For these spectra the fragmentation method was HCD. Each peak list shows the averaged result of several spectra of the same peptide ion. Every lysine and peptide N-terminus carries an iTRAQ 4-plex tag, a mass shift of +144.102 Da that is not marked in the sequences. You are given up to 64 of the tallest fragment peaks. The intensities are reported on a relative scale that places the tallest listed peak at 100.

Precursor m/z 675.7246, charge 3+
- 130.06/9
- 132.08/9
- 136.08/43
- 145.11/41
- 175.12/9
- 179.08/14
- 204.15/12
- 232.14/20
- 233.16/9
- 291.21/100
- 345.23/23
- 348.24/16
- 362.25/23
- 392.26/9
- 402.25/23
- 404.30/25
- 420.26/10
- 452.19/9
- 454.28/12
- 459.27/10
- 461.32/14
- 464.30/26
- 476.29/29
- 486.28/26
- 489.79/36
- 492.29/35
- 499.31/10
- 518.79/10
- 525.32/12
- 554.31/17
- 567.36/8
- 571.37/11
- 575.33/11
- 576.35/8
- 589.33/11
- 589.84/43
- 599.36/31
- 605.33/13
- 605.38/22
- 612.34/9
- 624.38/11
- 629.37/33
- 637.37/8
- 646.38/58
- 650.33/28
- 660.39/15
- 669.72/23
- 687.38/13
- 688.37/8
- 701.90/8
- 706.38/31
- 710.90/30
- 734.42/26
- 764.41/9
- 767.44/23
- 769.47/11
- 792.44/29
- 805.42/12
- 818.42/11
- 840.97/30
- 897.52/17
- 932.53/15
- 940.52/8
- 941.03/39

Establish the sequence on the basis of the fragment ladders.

The uncharged mass of the precursor at m/z 675.7246 (3+) is 2024.152 Da.

The y series is read from the C-terminus and starts from water plus a proton (19.018):
y1 291.21: +272.19 = K(+144.10)
y2 362.25: +71.04 = A
y3 476.29: +114.04 = N
y4 605.33: +129.04 = E
y5 706.38: +101.05 = T
Step from the final y ion to the whole peptide (MH+): 1318.78 = a gap (residues unknown)

From a start of one proton (1.007), the b ions read from the N-terminal end:
b1 232.14: +231.13 = S with the terminal +144.10
b2 345.23: +113.09 = L/I
b3 492.29: +147.06 = F
b4 605.38: +113.09 = L/I
b5 734.42: +129.04 = E

b 734.42 plus y 706.38 differs from the neutral mass plus two protons by 585.37 = a gap (residues unknown)

That gives SLFLE(585.37 Da)TENAK; these steps do not settle the rest. Mass does not tell L from I, so L stands for either.

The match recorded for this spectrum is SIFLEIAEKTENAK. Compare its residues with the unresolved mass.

585.37 Da is IAEK(+144.10), whose residues add up to 585.361.
Calculated mass 2024.152 Da; observed 2024.152 Da.

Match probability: 0.99
Identified fragments: 291.21 [y1+], 646.38 [y9++], 589.84 [y8++], 145.11 [intact tag], 489.79 [y6++], 492.29 [b3+], 706.38 [y5+], 840.97 [y12++], 476.29 [y3+], 734.42 [b5+], 464.30 [a3+], 669.72 [prec-H2O+++], 345.23 [b2+], 767.44 [y11++], 402.25 [internal EK], 362.25 [y2+], 605.38 [b4+], 232.14 [b1+], 554.31 [y7++], 897.52 [y13++], 660.39 [b9++], 605.33 [y4+], 204.15 [a1+], 459.27 [y3-NH3+], 637.37 [y9-H2O++], 688.37 [y5-H2O+]